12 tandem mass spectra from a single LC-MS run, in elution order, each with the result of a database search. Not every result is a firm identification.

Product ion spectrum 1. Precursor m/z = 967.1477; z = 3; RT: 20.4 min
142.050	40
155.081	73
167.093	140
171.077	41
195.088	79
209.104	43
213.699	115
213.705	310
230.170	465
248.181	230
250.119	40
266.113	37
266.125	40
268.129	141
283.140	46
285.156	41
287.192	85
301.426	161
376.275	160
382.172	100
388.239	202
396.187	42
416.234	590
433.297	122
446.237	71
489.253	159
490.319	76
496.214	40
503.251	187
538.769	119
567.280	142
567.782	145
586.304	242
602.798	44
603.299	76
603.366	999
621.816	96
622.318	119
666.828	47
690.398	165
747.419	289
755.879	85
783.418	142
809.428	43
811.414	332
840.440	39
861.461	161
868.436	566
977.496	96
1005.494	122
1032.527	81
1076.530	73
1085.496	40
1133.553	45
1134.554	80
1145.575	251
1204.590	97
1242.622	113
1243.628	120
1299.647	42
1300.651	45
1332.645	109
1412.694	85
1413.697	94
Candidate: (tmt)-C(cam)TYINM(ox)LTFTLDRAEFEDGK(tmt) as its M+1 isotope
Estimated confidence: 20%
Runners-up: (tmt)-C(cam)TYIN(deam)M(ox)LTFTLDRAEFEDGK(tmt) (15%)
Matched peaks, taking the likeliest candidate:
| m/z | ion |
|---|---|
| 376.275 | y1 +K(tmt) |
| 433.297 | y2 +G |
| 1204.590 | y18²⁺ |
| 1242.622 | b8 |
| 230.170 | cleaved tag |
| 1243.628 | b8 iso1 |

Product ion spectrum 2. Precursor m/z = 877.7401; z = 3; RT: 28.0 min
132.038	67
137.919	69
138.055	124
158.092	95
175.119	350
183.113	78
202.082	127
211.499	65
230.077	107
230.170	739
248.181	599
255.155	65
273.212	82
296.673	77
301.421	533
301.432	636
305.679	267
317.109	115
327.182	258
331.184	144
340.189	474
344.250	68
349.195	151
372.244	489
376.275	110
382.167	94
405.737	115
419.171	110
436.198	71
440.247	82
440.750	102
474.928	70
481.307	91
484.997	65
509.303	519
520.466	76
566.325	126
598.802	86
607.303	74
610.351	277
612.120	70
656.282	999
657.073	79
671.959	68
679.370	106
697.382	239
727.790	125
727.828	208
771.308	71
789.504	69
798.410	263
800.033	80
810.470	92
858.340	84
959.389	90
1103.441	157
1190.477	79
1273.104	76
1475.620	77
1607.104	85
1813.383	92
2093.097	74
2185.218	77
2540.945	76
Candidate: (tmt)-AAHTSLSNDSLNSGSTSDGYC(cam)TR as its M+1 isotope
Estimated confidence: 98%
Modifications: a TMT 6/10/11-plex tag on the N-terminus and carbamidomethylation on C21
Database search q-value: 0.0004
Source protein: Adenomatous polyposis coli protein 2 (Apc2, Q9Z1K7)
Residues: 909-931
Species: Mus musculus
Matched peaks:
| m/z | ion |
|---|---|
| 175.119 | y1 +R |
| 436.198 | y3 +C(cam)T |
| 656.282 | y5 +GY |
| 771.308 | y6 +D |
| 858.340 | y7 +S |
| 959.389 | y8 +T |
| 1103.441 | y10 +GS |
| 1190.477 | y11 +S |
| 372.244 | b2 +(tmt)-AA |
| 509.303 | b3 +H |
| 255.155 | b3²⁺ |
| 610.351 | b4 +T |
| 305.679 | b4²⁺ |
| 697.382 | b5 +S |
| 349.195 | b5²⁺ |
| 810.470 | b6 +L |
| 405.737 | b6²⁺ |
| 607.303 | b10²⁺ |
| 158.092 | y1-NH3 |
| 419.171 | y3-NH3 |
| 296.673 | b4-H2O²⁺ |
| 679.370 | b5-H2O |
| 340.189 | b5-H2O²⁺ |
| 440.247 | b7-H2O²⁺ |
| 273.212 | a1 |
| 344.250 | a2 |
| 481.307 | a3 |
| 202.082 | internal-SN |
| 230.077 | internal-ND |
| 317.109 | internal-SND |
| 230.170 | cleaved tag |
| 440.750 | b7-H2O²⁺ iso1 |

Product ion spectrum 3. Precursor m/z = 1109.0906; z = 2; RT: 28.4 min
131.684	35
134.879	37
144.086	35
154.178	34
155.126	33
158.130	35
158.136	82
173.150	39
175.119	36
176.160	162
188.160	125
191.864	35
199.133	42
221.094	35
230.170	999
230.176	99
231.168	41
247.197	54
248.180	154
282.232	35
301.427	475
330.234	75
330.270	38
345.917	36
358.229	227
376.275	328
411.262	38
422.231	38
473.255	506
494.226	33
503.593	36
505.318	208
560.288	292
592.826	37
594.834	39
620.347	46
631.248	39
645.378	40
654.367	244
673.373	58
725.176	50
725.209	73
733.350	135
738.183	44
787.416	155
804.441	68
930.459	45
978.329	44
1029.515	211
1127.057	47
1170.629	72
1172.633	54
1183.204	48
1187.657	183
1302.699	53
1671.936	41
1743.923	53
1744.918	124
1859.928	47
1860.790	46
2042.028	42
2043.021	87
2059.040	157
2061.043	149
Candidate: (tmt)-QDSLNQNPVSQRDEK(tmt) as its M+1 isotope
Estimated confidence: 98%
Modifications: a TMT 6/10/11-plex tag on the N-terminus and a TMT 6/10/11-plex tag on K15
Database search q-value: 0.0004
Source protein: Glutamate receptor ionotropic, NMDA 2A (Grin2a, P35436)
Residues: 1023-1037
Species: Mus musculus
Matched peaks:
| m/z | ion |
|---|---|
| 376.275 | y1 +K(tmt) |
| 505.318 | y2 +E |
| 620.347 | y3 +D |
| 1187.657 | y8 |
| 1743.923 | y13 |
| 358.229 | b1 +(tmt)-Q |
| 473.255 | b2 +D |
| 560.288 | b3 +S |
| 673.373 | b4 +L |
| 787.416 | b5 +N |
| 1029.515 | b7 +QN |
| 1170.629 | y8-NH3 |
| 330.234 | a1 |
| 645.378 | a4 |
| 230.170 | cleaved tag |
| 1744.918 | y13 iso1 |

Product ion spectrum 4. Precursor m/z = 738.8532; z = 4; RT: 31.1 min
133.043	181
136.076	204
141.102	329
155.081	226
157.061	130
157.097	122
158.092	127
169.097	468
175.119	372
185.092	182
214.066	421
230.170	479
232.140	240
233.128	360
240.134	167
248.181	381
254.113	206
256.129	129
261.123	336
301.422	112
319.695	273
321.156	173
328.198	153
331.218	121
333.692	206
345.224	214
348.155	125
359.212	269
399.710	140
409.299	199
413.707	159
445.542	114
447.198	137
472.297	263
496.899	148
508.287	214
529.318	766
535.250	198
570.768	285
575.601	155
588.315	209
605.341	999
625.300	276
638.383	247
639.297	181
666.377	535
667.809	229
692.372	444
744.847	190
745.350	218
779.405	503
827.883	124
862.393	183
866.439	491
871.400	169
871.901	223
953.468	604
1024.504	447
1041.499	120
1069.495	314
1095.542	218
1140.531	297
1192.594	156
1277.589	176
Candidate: (tmt)-ELGHC(cam)GGEAHGPGPSSPAASSSSPYLGR as its M+1 isotope
Estimated confidence: 99%
Modifications: a TMT 6/10/11-plex tag on the N-terminus and carbamidomethylation on C5
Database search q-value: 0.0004
Source protein: Serine/threonine-protein kinase LMTK2 (Lmtk2, Q3TYD6)
Residues: 1344-1371
Species: Mus musculus
Matched peaks:
| m/z | ion |
|---|---|
| 175.119 | y1 +R |
| 232.140 | y2 +G |
| 345.224 | y3 +L |
| 508.287 | y4 +Y |
| 605.341 | y5 +P |
| 692.372 | y6 +S |
| 779.405 | y7 +S |
| 866.439 | y8 +S |
| 953.468 | y9 +S |
| 1024.504 | y10 +A |
| 1095.542 | y11 +A |
| 1192.594 | y12 +P |
| 359.212 | b1 +(tmt)-E |
| 472.297 | b2 +L |
| 529.318 | b3 +G |
| 666.377 | b4 +H |
| 333.692 | b4²⁺ |
| 413.707 | b5²⁺ +C(cam) |
| 1069.495 | b8 +GGE |
| 535.250 | b8²⁺ |
| 1140.531 | b9 +A |
| 570.768 | b9²⁺ |
| 1277.589 | b10 +H |
| 639.297 | b10²⁺ |
| 667.809 | b11²⁺ +G |
| 445.542 | b11³⁺ |
| 744.847 | b13²⁺ +PG |
| 496.899 | b13³⁺ |
| 158.092 | y1-NH3 |
| 328.198 | y3-NH3 |
| 588.315 | y5-NH3 |
| 827.883 | b15-H2O²⁺ |
| 871.400 | b16-H2O²⁺ |
| 331.218 | a1 |
| 638.383 | a4 |
| 1041.499 | a8 |
| 141.102 | internal-PA-CO |
| 155.081 | internal-GP |
| 157.097 | internal-PS-CO |
| 169.097 | internal-PA |
| 185.092 | internal-PS |
| 233.128 | internal-PY-CO |
| 240.134 | internal-PAA |
| 256.129 | internal-SPA |
| 261.123 | internal-PY |
| 348.155 | internal-SPY |
| 133.043 | immonium C(cam) |
| 136.076 | immonium Y |
| 230.170 | cleaved tag |
| 745.350 | b13²⁺ iso1 |
| 871.901 | b16-H2O²⁺ iso1 |

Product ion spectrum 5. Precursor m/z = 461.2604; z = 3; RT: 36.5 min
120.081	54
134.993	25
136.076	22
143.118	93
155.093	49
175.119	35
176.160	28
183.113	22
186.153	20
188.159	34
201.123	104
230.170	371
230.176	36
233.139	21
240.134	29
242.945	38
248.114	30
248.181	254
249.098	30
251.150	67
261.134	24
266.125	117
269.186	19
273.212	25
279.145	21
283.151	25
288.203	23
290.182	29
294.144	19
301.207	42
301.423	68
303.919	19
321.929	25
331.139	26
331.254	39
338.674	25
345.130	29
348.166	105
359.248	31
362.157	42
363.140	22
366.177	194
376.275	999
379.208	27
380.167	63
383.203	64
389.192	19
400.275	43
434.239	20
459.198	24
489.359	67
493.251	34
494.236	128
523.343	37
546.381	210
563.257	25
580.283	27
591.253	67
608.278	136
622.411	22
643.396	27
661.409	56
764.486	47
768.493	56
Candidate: DLHQNLDGLK(tmt)
Estimated confidence: 99%
Modifications: a TMT 6/10/11-plex tag on K10
Mass error: +2.1 ppm
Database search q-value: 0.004
Source protein: Laminin subunit alpha-2 (Lama2, Q60675)
Residues: 2053-2062
Species: Mus musculus
Matched peaks:
| m/z | ion |
|---|---|
| 376.275 | y1 +K(tmt) |
| 489.359 | y2 +L |
| 546.381 | y3 +G |
| 661.409 | y4 +D |
| 366.177 | b3 +DLH |
| 494.236 | b4 +Q |
| 608.278 | b5 +N |
| 359.248 | y1-NH3 |
| 643.396 | y4-H2O |
| 348.166 | b3-H2O |
| 591.253 | b5-NH3 |
| 201.123 | a2 |
| 580.283 | a5 |
| 251.150 | internal-LH |
| 266.125 | internal-HQ |
| 379.208 | internal-LHQ |
| 380.167 | internal-HQN |
| 493.251 | internal-LHQN |
| 230.170 | cleaved tag |

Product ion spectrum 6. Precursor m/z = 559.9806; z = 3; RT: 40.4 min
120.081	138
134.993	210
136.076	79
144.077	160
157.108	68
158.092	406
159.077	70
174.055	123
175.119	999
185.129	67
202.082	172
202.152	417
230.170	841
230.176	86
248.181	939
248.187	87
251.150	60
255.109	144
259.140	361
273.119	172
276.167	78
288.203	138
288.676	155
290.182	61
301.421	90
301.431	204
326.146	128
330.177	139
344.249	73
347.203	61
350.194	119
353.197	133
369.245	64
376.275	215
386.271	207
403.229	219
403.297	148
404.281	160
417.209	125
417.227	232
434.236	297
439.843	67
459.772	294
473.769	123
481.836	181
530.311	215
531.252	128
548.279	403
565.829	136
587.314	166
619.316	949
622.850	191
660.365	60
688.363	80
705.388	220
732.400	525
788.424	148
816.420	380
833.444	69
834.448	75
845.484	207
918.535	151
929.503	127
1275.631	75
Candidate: (tmt)-RW(diox)TQLLANSATR
Estimated confidence: 90%
Modifications: a TMT 6/10/11-plex tag on the N-terminus and dioxidation on W2
Mass error: +2.3 ppm
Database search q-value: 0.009
Source protein: Spectrin alpha chain, non-erythrocytic 1 (Sptan1, P16546)
Residues: 2064-2075
Species: Mus musculus
Matched peaks:
| m/z | ion |
|---|---|
| 175.119 | y1 +R |
| 276.167 | y2 +T |
| 347.203 | y3 +A |
| 434.236 | y4 +S |
| 548.279 | y5 +N |
| 619.316 | y6 +A |
| 732.400 | y7 +L |
| 845.484 | y8 +L |
| 386.271 | b1 +(tmt)-R |
| 705.388 | b3 +W(diox)T |
| 353.197 | b3²⁺ |
| 833.444 | b4 +Q |
| 417.227 | b4²⁺ |
| 473.769 | b5²⁺ +L |
| 530.311 | b6²⁺ +L |
| 565.829 | b7²⁺ +A |
| 622.850 | b8²⁺ +N |
| 157.108 | y1-H2O |
| 158.092 | y1-NH3 |
| 259.140 | y2-NH3 |
| 330.177 | y3-NH3 |
| 417.209 | y4-NH3 |
| 531.252 | y5-NH3 |
| 1275.631 | y11-NH3 |
| 587.314 | b2-NH3 |
| 688.363 | b3-NH3 |
| 816.420 | b4-NH3 |
| 929.503 | b5-NH3 |
| 159.077 | internal-SA |
| 185.129 | internal-LA |
| 202.082 | internal-NS |
| 255.109 | internal-ANS-H2O |
| 273.119 | internal-ANS |
| 230.170 | cleaved tag |

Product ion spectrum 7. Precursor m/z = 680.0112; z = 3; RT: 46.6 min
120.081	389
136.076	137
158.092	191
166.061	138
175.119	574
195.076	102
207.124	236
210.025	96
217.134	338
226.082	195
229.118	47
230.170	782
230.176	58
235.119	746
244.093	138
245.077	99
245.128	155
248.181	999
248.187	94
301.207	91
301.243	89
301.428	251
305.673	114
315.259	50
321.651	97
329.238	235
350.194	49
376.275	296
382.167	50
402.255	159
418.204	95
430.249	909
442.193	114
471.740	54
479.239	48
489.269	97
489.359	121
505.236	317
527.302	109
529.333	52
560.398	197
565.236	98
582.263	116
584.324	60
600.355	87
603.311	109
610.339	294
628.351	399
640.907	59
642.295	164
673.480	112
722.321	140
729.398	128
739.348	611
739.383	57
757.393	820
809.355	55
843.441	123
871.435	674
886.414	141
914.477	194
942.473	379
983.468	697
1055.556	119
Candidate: (tmt)-AEPTQ(deam)NALPFPHSAGDR
Estimated confidence: 98%
Modifications: a TMT 6/10/11-plex tag on the N-terminus and deamidation on Q5
Mass error: -0.0 ppm
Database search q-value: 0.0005
Source protein: Homer protein homolog 1 (Homer1, Q9Z2Y3)
Residues: 164-180
Species: Mus musculus
Matched peaks:
| m/z | ion |
|---|---|
| 175.119 | y1 +R |
| 418.204 | y4 +AGD |
| 505.236 | y5 +S |
| 642.295 | y6 +H |
| 321.651 | y6²⁺ |
| 739.348 | y7 +P |
| 886.414 | y8 +F |
| 983.468 | y9 +P |
| 301.207 | b1 +(tmt)-A |
| 430.249 | b2 +E |
| 527.302 | b3 +P |
| 628.351 | b4 +T |
| 757.393 | b5 +Q(deam) |
| 871.435 | b6 +N |
| 942.473 | b7 +A |
| 1055.556 | b8 +L |
| 158.092 | y1-NH3 |
| 722.321 | y7-NH3 |
| 610.339 | b4-H2O |
| 739.383 | b5-H2O |
| 402.255 | a2 |
| 600.355 | a4 |
| 729.398 | a5 |
| 843.441 | a6 |
| 914.477 | a7 |
| 207.124 | internal-PH-CO |
| 217.134 | internal-PF-CO |
| 235.119 | internal-PH |
| 244.093 | internal-Q(deam)N |
| 245.128 | internal-PF |
| 442.193 | internal-PTQ(deam)N |
| 479.239 | internal-PFPH |
| 565.236 | internal-PHSAGD |
| 120.081 | immonium F |
| 230.170 | cleaved tag |

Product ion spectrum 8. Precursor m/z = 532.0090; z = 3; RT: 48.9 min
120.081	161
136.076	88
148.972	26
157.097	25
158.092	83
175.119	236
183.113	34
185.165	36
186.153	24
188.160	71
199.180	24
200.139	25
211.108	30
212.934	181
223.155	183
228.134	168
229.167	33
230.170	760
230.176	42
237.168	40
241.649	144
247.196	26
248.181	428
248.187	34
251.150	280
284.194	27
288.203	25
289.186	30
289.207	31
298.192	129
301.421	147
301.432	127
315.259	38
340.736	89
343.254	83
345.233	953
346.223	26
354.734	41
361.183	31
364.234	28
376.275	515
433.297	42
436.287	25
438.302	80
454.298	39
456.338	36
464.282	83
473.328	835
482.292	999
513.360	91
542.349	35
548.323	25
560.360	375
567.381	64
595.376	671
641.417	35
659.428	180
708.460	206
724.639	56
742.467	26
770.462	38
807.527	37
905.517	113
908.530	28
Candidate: no peptide assigned

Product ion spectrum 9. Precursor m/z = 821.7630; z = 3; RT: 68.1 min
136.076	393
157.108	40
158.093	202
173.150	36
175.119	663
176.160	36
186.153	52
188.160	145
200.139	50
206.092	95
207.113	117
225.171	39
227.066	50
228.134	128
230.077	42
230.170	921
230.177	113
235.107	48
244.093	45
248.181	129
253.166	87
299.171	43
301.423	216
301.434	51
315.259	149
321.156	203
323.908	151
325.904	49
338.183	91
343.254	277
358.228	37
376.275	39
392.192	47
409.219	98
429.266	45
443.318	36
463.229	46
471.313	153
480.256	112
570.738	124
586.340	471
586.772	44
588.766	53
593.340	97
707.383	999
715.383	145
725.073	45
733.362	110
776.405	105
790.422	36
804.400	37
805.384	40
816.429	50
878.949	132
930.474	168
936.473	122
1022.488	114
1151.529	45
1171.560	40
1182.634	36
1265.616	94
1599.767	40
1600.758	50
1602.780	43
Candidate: (tmt)-LQDETNLRLEAEN(deam)NLAAYR
Estimated confidence: 99%
Modifications: a TMT 6/10/11-plex tag on the N-terminus and deamidation on N13
Mass error: +2.7 ppm
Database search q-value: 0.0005
Source protein: Glial fibrillary acidic protein (Gfap, P03995)
Residues: 152-170
Species: Mus musculus
Matched peaks:
| m/z | ion |
|---|---|
| 175.119 | y1 +R |
| 338.183 | y2 +Y |
| 409.219 | y3 +A |
| 480.256 | y4 +A |
| 593.340 | y5 +L |
| 707.383 | y6 +N |
| 1022.488 | y9 +AEN(deam) |
| 1151.529 | y10 +E |
| 343.254 | b1 +(tmt)-L |
| 471.313 | b2 +Q |
| 586.340 | b3 +D |
| 715.383 | b4 +E |
| 816.429 | b5 +T |
| 930.474 | b6 +N |
| 878.949 | b13²⁺ |
| 157.108 | y1-H2O |
| 158.093 | y1-NH3 |
| 321.156 | y2-NH3 |
| 392.192 | y3-NH3 |
| 463.229 | y4-NH3 |
| 805.384 | y7-NH3 |
| 1182.634 | b8-NH3 |
| 315.259 | a1 |
| 443.318 | a2 |
| 200.139 | internal-NL-CO |
| 207.113 | internal-AY-CO |
| 228.134 | internal-NL |
| 230.077 | internal-N(deam)N |
| 235.107 | internal-AY |
| 244.093 | internal-QD |
| 299.171 | internal-NLA |
| 136.076 | immonium Y |
| 230.170 | cleaved tag |

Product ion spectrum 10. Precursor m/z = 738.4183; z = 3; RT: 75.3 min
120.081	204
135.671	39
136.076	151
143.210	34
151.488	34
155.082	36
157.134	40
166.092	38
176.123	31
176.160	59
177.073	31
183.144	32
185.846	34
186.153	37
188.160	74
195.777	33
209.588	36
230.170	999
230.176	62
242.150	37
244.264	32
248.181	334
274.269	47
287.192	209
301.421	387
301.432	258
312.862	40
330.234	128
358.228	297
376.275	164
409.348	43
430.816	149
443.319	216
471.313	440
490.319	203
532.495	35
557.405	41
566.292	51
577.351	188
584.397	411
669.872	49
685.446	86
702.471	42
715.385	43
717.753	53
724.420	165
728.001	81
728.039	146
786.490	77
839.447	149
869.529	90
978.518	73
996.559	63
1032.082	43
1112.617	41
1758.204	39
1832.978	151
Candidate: (tmt)-GAILTTM(ox)LATRN(deam)FSGGK(tmt)
Estimated confidence: 90%
Modifications: a TMT 6/10/11-plex tag on the N-terminus, oxidation on M7, deamidation on N12 and a TMT 6/10/11-plex tag on K17
Mass error: +1.8 ppm
Source protein: Calcium/calmodulin-dependent protein kinase type II subunit alpha (Camk2a, P11798)
Residues: 301-317
Species: Mus musculus
Matched peaks:
| m/z | ion |
|---|---|
| 376.275 | y1 +K(tmt) |
| 490.319 | y3 +GG |
| 577.351 | y4 +S |
| 724.420 | y5 +F |
| 839.447 | y6 +N(deam) |
| 287.192 | b1 +(tmt)-G |
| 358.228 | b2 +A |
| 471.313 | b3 +I |
| 584.397 | b4 +L |
| 685.446 | b5 +T |
| 786.490 | b6 +T |
| 978.518 | y7-NH3 |
| 869.529 | b7-CH4SO |
| 330.234 | a2 |
| 443.319 | a3 |
| 120.081 | immonium F |
| 230.170 | cleaved tag |

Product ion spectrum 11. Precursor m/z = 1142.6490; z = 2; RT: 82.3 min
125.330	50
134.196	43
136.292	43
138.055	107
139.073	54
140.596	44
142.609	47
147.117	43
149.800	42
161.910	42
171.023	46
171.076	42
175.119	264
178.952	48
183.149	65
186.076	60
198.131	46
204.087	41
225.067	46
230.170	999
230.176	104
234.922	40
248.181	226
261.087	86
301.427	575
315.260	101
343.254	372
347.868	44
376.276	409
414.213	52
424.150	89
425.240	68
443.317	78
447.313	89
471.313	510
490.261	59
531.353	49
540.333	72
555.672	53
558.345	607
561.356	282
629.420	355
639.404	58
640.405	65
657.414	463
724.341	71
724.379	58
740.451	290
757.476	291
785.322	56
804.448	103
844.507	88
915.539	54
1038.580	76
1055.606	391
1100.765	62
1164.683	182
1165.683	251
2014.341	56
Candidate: (tmt)-LQSVM(ox)PLVDPNSPVNAK(tmt) as its M+1 isotope
Estimated confidence: 98%
Modifications: a TMT 6/10/11-plex tag on the N-terminus, oxidation on M5 and a TMT 6/10/11-plex tag on K17
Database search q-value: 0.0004
Source protein: Protein furry homolog (Fry, E9Q8I9)
Residues: 884-900
Species: Mus musculus
Matched peaks:
| m/z | ion |
|---|---|
| 376.276 | y1 +K(tmt) |
| 447.313 | y2 +A |
| 561.356 | y3 +N |
| 757.476 | y5 +PV |
| 844.507 | y6 +S |
| 1055.606 | y8 +PN |
| 343.254 | b1 +(tmt)-L |
| 471.313 | b2 +Q |
| 558.345 | b3 +S |
| 657.414 | b4 +V |
| 804.448 | b5 +M(ox) |
| 740.451 | y5-NH3 |
| 1038.580 | y8-NH3 |
| 540.333 | b3-H2O |
| 639.404 | b4-H2O |
| 1164.683 | b9-CH4SO |
| 315.260 | a1 |
| 443.317 | a2 |
| 629.420 | a4 |
| 425.240 | internal-PLVD |
| 230.170 | cleaved tag |
| 640.405 | b4-H2O iso1 |
| 1165.683 | b9-CH4SO iso1 |

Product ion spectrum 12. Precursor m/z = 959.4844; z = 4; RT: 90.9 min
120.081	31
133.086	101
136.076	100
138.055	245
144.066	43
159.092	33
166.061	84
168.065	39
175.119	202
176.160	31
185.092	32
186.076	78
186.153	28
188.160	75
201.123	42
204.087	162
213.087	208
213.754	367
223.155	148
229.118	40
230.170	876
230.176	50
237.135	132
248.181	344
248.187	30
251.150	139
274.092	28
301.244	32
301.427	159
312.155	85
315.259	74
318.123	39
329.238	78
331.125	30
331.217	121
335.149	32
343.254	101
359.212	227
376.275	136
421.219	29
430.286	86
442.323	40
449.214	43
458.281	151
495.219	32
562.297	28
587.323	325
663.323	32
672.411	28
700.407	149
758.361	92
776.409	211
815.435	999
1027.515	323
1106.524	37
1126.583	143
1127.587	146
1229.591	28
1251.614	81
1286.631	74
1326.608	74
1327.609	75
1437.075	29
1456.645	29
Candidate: (tmt)-EVELDPDVHLEDIADK(tmt)TEGYSGADITNIC(cam)R as its M+2 isotope
Estimated confidence: 90%
Modifications: a TMT 6/10/11-plex tag on the N-terminus, a TMT 6/10/11-plex tag on K16 and carbamidomethylation on C29
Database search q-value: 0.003
Source protein: Katanin p60 ATPase-containing subunit A-like 1 (Katnal1, Q8K0T4)
Residues: 394-423
Species: Mus musculus
Matched peaks:
| m/z | ion |
|---|---|
| 175.119 | y1 +R |
| 335.149 | y2 +C(cam) |
| 663.323 | y5 +TNI |
| 776.409 | y6 +I |
| 1106.524 | y10 |
| 1326.608 | y12 +GY |
| 359.212 | b1 +(tmt)-E |
| 458.281 | b2 +V |
| 587.323 | b3 +E |
| 700.407 | b4 +L |
| 815.435 | b5 +D |
| 1027.515 | b7 +PD |
| 1126.583 | b8 +V |
| 318.123 | y2-NH3 |
| 331.217 | a1 |
| 430.286 | a2 |
| 672.411 | a4 |
| 185.092 | internal-DP-CO |
| 201.123 | internal-VE-CO |
| 213.087 | internal-DP |
| 223.155 | internal-HL-CO |
| 229.118 | internal-VE |
| 237.135 | internal-VH |
| 251.150 | internal-HL |
| 312.155 | internal-PDV |
| 331.125 | internal-SGAD |
| 449.214 | internal-PDVH |
| 495.219 | internal-HLED |
| 562.297 | internal-PDVHL |
| 136.076 | immonium Y |
| 230.170 | cleaved tag |
| 1127.587 | b8 iso1 |
| 1327.609 | y12 iso1 |

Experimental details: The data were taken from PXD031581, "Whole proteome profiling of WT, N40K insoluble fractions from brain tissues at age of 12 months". The specimen is from Mus musculus. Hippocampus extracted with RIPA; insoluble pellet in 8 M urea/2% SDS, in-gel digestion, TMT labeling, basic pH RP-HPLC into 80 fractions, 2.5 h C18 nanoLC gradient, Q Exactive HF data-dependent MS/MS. The sample: run type: fraction series; material: hippocampus; time: 12 months of age; extract: RIPA-insoluble fraction (8 M urea, 2% SDS); tmt mix: wild type and N40K transgenic; fraction: 29. Digested with trypsin. Measured on Q Exactive HF (HCD).